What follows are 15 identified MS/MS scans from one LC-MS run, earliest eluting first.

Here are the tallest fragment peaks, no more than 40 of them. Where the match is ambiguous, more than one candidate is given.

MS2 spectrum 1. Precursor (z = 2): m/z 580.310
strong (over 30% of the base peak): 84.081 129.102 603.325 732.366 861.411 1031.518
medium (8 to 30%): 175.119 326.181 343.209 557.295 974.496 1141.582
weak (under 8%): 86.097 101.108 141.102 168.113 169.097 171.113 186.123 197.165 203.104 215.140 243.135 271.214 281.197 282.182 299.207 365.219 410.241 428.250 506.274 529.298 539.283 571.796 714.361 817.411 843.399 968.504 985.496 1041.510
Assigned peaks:
* 603.33 = y5
* 1031.52 = y9
* 84.08 = imm. K-NH3
* 861.41 = y7
* 732.37 = y6
* 974.50 = y8
* 175.12 = y1
* 343.21 = y3
* 326.18 = y3-NH3
* 557.30 = b5
* 817.41 = b7
* 714.36 = y6-H2O
* 299.21 = b3
* 101.11 = a1
* 186.12 = b2
* 410.24 = b4-H2O
* 539.28 = b5-H2O
* 169.10 = b2-NH3
* 571.80 = prec-NH3++
* 86.10 = imm. L/I
* 428.25 = b4
* 281.20 = b3-H2O
* 282.18 = b3-NH3
* 985.50 = b9
* 843.40 = y7-H2O
* 243.14 = int LE
* 171.11 = int GL
* 215.14 = int LE-CO
* 168.11 = b2-H2O
* 529.30 = a5
* 271.21 = a3
* 506.27 = y4
Ranking:
* KGLEEPYPAR [secure]
Elemental formula: C52H82N14O16; Theoretical neutral mass: 1158.6033 Da; Explained intensity: 86%

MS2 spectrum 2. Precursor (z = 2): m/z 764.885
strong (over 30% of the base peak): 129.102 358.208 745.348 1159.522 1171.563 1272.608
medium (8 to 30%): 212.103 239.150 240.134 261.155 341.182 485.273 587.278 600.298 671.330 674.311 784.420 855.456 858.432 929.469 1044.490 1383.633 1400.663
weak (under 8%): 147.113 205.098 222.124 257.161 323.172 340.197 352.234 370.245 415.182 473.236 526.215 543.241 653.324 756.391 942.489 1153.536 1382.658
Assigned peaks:
* 358.21 = y3
* 1272.61 = y13
* 1171.56 = b12
* 129.10 = y1-H2O
* 745.35 = y8
* 1159.52 = y12
* 674.31 = y7
* 1044.49 = y11
* 784.42 = b7
* 929.47 = y10
* 858.43 = y9
* 1400.66 = y14
* 240.13 = b2-NH3
* 212.10 = int PN
* 239.15 = b2-H2O
* 600.30 = b5
* 485.27 = b4
* 1383.63 = y14-NH3
* 855.46 = b8
* 341.18 = y3-NH3
* 671.33 = b6
* 587.28 = y6
* 261.16 = y2
* 370.25 = b3
* 257.16 = b2
* 147.11 = y1
* 942.49 = b9
* 340.20 = y3-H2O
* 352.23 = b3-H2O
* 415.18 = int LDDA
* 653.32 = b6-H2O
* 1382.66 = b14
* 473.24 = y4
Ranking:
* KQLDDAIASGGDPNK [secure]
Elemental formula: C63H105N19O25; Theoretical neutral mass: 1527.7529 Da; Explained intensity: 94%

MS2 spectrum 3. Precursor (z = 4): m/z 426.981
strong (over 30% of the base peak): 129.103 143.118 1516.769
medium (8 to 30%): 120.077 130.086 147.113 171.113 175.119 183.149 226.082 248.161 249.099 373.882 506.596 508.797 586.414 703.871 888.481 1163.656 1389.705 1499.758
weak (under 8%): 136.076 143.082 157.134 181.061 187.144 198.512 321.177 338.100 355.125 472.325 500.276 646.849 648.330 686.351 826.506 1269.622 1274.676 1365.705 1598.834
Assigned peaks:
* 1516.77 = y12-H2O
* 143.12 = a2
* 129.10 = y1-H2O
* 1163.66 = y9
* 703.87 = y11++
* 1389.71 = y11-NH3
* 130.09 = y1-NH3
* 888.48 = y7
* 147.11 = y1
* 171.11 = b2
* 508.80 = y8++
* 248.16 = y2
* 1274.68 = y10-H2O
* 500.28 = y8-NH3++
* 646.85 = y10++
Ranking:
* AVQNEFKNRLEQTK [secure]
Elemental formula: C73H121N23O24; Theoretical neutral mass: 1703.8955 Da; Explained intensity: 67%

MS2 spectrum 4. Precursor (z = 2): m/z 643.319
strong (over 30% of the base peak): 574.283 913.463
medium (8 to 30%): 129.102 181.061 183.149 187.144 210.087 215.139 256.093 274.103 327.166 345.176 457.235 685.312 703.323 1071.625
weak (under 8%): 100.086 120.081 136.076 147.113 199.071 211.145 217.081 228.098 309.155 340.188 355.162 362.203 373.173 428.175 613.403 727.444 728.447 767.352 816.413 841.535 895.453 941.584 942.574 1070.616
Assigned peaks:
* 913.46 = y8
* 574.28 = y5
* 274.10 = b3
* 457.24 = y8++
* 129.10 = y1-H2O
* 345.18 = y3-NH3
* 703.32 = y6
* 256.09 = b3-H2O
* 183.15 = int PI-CO
* 685.31 = y6-H2O
* 362.20 = y3
* 816.41 = y7
* 340.19 = int PIE
* 211.15 = int PI
* 373.17 = b4
* 199.07 = b2-H2O
* 355.16 = b4-H2O
* 147.11 = y1
* 895.45 = y8-H2O
* 217.08 = b2
* 428.18 = int PDSQ
Ranking:
* ESGVPIEPDSQK [secure]
Elemental formula: C54H88N14O22; Theoretical neutral mass: 1284.6198 Da; Explained intensity: 68%

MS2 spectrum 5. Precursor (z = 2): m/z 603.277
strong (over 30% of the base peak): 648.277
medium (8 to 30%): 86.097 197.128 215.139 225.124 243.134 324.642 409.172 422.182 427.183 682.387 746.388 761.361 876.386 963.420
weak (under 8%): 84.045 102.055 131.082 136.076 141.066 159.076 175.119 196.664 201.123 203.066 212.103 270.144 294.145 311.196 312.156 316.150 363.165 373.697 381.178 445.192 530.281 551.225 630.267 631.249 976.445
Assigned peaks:
* 86.10 = imm. L/I
* 746.39 = y6
* 682.39 = y6-CH4SO
* 175.12 = y1
* 141.07 = b2-H2O
* 159.08 = b2
* 212.10 = b3-H2O
* 976.45 = y8
* 373.70 = y6++
* 131.08 = a2
Ranking:
* GTADDPDVLM[Oxidation]R [probable]
Elemental formula: C48H80N14O20S; Theoretical neutral mass: 1204.5394 Da; Explained intensity: 14%

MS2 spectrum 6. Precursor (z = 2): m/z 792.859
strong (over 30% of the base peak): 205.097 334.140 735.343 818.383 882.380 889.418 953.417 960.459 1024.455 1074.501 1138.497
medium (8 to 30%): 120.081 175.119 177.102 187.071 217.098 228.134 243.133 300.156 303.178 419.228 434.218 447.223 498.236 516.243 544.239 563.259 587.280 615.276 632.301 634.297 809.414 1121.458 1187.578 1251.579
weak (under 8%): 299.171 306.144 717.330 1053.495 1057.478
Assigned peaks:
* 889.42 = y8-CH4SO
* 953.42 = y8
* 334.14 = b3
* 1074.50 = y10-CH4SO
* 1138.50 = y10
* 1024.46 = y9
* 735.34 = y6
* 960.46 = y9-CH4SO
* 882.38 = y7
* 205.10 = b2
* 818.38 = y7-CH4SO
* 120.08 = imm. F
* 634.30 = y5
* 544.24 = b5-NH3
* 434.22 = y3
* 563.26 = y4
* 175.12 = y1
* 1187.58 = y11-CH4SO
* 1251.58 = y11
* 300.16 = int GEL
* 303.18 = y2
* 615.28 = b6-NH3
* 632.30 = b6
* 187.07 = int GE
* 447.22 = b4
* 228.13 = int LN
* 177.10 = a2
* 243.13 = int EL
* 419.23 = a4
* 299.17 = int LNA
* 306.14 = a3
* 717.33 = y6-H2O
Ranking:
* FGELNAAM[Oxidation]TAEMQR [secure]
Elemental formula: C65H105N19O23S2; Theoretical neutral mass: 1583.7072 Da; Explained intensity: 93%

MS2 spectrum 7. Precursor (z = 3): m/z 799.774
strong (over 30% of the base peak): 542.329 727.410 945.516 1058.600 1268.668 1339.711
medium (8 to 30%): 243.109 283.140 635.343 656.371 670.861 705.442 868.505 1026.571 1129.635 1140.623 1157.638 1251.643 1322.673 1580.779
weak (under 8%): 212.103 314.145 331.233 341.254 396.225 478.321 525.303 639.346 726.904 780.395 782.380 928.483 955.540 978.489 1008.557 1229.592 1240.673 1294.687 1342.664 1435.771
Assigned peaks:
* 945.52 = y9
* 1339.71 = b12
* 542.33 = y5
* 727.41 = y7
* 1058.60 = y10
* 1268.67 = b11
* 1322.67 = b12-NH3
* 656.37 = y6
* 1129.64 = y11
* 1140.62 = b10
* 1026.57 = b9
* 1251.64 = b11-NH3
* 868.51 = b7
* 283.14 = int ANP
* 705.44 = b6
* 243.11 = int NQ
* 1240.67 = y12-NH3
* 726.90 = b13++
* 1008.56 = b9-H2O
* 639.35 = y6-NH3
* 955.54 = b8
* 314.15 = int ANQ
* 396.23 = int PNAL
* 212.10 = int NP
* 1435.77 = b13-NH3
* 525.30 = y5-NH3
* 331.23 = y3
* 341.25 = b3
* 478.32 = b4
* 928.48 = b17++
Ranking:
* KLVHNLYSANQALFAANPNALK [secure]
Elemental formula: C109H173N31O30; Theoretical neutral mass: 2396.2965 Da; Explained intensity: 88%

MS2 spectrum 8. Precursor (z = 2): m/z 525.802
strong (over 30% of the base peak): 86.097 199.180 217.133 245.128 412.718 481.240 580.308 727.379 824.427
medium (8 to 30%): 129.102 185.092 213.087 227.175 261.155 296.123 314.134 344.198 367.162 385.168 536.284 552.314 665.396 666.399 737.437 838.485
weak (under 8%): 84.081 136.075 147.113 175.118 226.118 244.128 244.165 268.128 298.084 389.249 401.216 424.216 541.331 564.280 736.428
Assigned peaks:
* 86.10 = imm. L/I
* 199.18 = a2
* 824.43 = y7
* 580.31 = y5
* 217.13 = int PF-CO
* 727.38 = y6
* 245.13 = int PF
* 412.72 = y7++
* 481.24 = y4
* 227.18 = b2
* 129.10 = y1-H2O
* 261.16 = y2
* 344.20 = int PFV
* 564.28 = int PFVGY
* 147.11 = y1
* 424.22 = y3
* 401.22 = int PFVG
* 244.13 = y2-NH3
* 84.08 = imm. K-NH3
* 136.08 = imm. Y
Ranking:
* ILPFVGYNK [secure]
Elemental formula: C52H79N11O12; Theoretical neutral mass: 1049.5910 Da; Explained intensity: 74%

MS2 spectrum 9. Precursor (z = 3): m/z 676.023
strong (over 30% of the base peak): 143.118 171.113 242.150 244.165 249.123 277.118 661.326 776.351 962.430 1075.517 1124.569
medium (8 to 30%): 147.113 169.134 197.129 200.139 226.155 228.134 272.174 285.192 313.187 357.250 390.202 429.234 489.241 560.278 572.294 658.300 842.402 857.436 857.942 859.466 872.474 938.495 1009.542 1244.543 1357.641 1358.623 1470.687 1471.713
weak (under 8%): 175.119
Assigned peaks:
* 244.17 = y2
* 242.15 = b3
* 143.12 = a2
* 171.11 = b2
* 872.47 = y8
* 147.11 = y1
* 226.16 = y2-H2O
* 857.44 = y15++
* 313.19 = b4
* 357.25 = y3
* 285.19 = a4
Ranking:
* GIAAPMEKENIDTDAIIPK [probable]
Elemental formula: C88H148N22O30S; Theoretical neutral mass: 2025.0452 Da; Explained intensity: 34%

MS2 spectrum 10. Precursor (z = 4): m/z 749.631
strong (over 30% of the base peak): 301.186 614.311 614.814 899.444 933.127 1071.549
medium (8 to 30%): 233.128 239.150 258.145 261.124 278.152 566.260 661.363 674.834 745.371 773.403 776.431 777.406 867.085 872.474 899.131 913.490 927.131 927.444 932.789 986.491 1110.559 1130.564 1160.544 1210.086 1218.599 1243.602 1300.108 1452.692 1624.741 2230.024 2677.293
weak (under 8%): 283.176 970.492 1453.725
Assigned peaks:
* 301.19 = b3
* 1071.55 = y11
* 2677.29 = y25-H2O
* 776.43 = y8
* 278.15 = y2
* 1243.60 = b10
* 913.49 = y9
* 745.37 = prec-NH3++++
* 261.12 = y2-NH3
* 932.79 = y26+++
* 283.18 = b3-H2O
Ranking:
* AKTPYTDYFRPIIADGDTGHGGLTAVMK [probable]
Elemental formula: C134H207N35O41S; Theoretical neutral mass: 2994.4909 Da; Explained intensity: 26%

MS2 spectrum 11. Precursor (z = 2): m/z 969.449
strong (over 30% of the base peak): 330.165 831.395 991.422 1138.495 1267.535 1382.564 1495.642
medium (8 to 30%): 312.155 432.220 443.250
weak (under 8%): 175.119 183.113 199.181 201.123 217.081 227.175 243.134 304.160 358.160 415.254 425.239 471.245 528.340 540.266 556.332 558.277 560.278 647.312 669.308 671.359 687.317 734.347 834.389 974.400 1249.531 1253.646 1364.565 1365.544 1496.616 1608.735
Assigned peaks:
* 831.40 = y8
* 1382.56 = y12
* 991.42 = y9
* 1138.50 = y10
* 1495.64 = y13
* 330.17 = b3
* 1267.54 = y11
* 312.16 = b3-H2O
* 443.25 = b4
* 432.22 = y4
* 415.25 = a4
* 425.24 = b4-H2O
* 1608.74 = y14
* 175.12 = y1
* 183.11 = b2-H2O
* 201.12 = b2
* 647.31 = y6
* 1249.53 = y11-H2O
* 734.35 = y7
* 217.08 = int SE
* 471.25 = int ELLD
* 243.13 = int EL
* 560.28 = y5
* 227.18 = int LL
* 358.16 = int LDE
* 1365.54 = y12-NH3
* 671.36 = b6
* 974.40 = y9-NH3
* 1364.57 = y12-H2O
* 199.18 = int LL-CO
* 304.16 = y2
* 528.34 = a5
* 556.33 = b5
Ranking:
* ISELLDEFC[Carbamidomethyl]PSSQGAER [secure]
Elemental formula: C81H128N22O31S; Theoretical neutral mass: 1936.8837 Da; Explained intensity: 95%

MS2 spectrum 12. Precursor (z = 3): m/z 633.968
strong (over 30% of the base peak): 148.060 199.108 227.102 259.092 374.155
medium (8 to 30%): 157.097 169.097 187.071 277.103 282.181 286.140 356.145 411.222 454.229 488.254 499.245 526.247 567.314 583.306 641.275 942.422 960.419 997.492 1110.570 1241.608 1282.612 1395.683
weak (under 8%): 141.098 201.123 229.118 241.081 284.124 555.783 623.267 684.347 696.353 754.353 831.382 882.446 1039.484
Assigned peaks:
* 374.16 = y3
* 227.10 = int EP
* 148.06 = y1
* 199.11 = int EP-CO
* 259.09 = y2-H2O
* 157.10 = b2
* 356.15 = y3-H2O
* 169.10 = int PA
* 286.14 = b3
* 641.28 = int PALEDD
* 1282.61 = b12
* 282.18 = int PAL
* 277.10 = y2
* 488.25 = int KDLM
* 454.23 = b5
* 526.25 = int PALED
* 411.22 = int EPAL
* 187.07 = int GE
* 567.31 = b6
* 696.35 = b7
* 284.12 = int GEP
* 201.12 = int DL-CO
* 1039.48 = b10
* 229.12 = int DL
Ranking:
* VGEPALEDDLKDLMPEE [secure]
Elemental formula: C81H130N18O32S; Theoretical neutral mass: 1898.8819 Da; Explained intensity: 78%

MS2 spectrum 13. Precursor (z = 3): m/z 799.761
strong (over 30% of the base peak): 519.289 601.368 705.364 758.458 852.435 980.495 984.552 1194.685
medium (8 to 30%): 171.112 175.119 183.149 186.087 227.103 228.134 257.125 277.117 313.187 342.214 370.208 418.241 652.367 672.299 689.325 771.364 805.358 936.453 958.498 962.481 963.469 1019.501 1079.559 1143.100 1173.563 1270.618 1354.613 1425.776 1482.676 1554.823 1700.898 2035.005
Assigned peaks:
* 984.55 = y8
* 1194.69 = y10
* 758.46 = y6
* 228.13 = b3
* 370.21 = b5
* 652.37 = int PEPSKL
* 171.11 = b2
* 342.21 = a5
* 1700.90 = y14
* 313.19 = int PSK
Ranking:
* IGGAALDVFETEPLPEPSKLWK [probable]
Elemental formula: C112H173N25O33; Theoretical neutral mass: 2396.2628 Da; Explained intensity: 33%
Likely co-fragmented peptide: ANAGEFVVQGADC[Carbamidomethyl]VQFWTGSVR/3 at m/z 800.05, with y1 175.12, b2 186.09, b3 257.13, y4 418.24, y5 519.29, b7 689.33, y6 705.36, y7 852.44, y8 980.50, y9 1079.56, y11 1354.61, y13 1482.68

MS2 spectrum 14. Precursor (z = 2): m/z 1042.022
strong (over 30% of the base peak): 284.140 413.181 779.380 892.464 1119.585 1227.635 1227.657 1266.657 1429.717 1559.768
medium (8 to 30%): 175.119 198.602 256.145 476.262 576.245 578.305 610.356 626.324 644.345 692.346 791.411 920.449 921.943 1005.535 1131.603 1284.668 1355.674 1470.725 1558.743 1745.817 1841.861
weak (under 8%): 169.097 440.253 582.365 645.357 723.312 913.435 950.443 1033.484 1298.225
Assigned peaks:
* 779.38 = y7
* 892.46 = y8
* 1266.66 = y11
* 1119.59 = y10
* 1429.72 = y12
* 284.14 = int PW
* 413.18 = int PWE
* 576.25 = int PWEY
* 1005.54 = y9
* 256.15 = int PW-CO
* 1558.74 = y13
* 692.35 = y6
* 175.12 = y1
* 578.31 = y5
* 723.31 = int PWEYF
Ranking:
* AGIPWEYFNLISNGFQAR [secure]
Elemental formula: C98H139N25O26; Theoretical neutral mass: 2082.0323 Da; Explained intensity: 62%

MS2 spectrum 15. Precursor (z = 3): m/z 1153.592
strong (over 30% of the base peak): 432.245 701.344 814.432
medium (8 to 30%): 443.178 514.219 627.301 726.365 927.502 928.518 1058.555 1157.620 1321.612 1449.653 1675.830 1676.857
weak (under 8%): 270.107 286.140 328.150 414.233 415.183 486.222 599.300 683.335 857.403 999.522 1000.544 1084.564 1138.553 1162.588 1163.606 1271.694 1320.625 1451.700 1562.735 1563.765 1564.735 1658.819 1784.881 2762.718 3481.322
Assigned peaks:
* 701.34 = y7
* 432.25 = y4
* 814.43 = y8
* 1058.56 = y10
* 443.18 = int PETD
* 627.30 = int PETDAL
* 1675.83 = b15
* 1157.62 = y11
* 1449.65 = b13
* 927.50 = y9
* 328.15 = int PET
* 286.14 = b3
* 1320.63 = b12
* 1562.74 = b14
* 414.23 = y4-H2O
* 683.34 = y7-H2O
* 1658.82 = b15-NH3
* 415.18 = b4
* 270.11 = int PGD
Ranking:
* DGIEVYSEDKLAELLPETDALVMILPGDPSTK [probable]
Elemental formula: C153H248N34O54S; Theoretical neutral mass: 3457.7426 Da; Explained intensity: 74%

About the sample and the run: Biological source: Sordaria macrospora. Recorded for this sample: strain: R19027 (wild type); genotype: wild type; genome: PRJNA391581; material: mycelium; time: 7 days; medium: BMM liquid medium; method: trypsin digestion, pH 8. Protease: trypsin.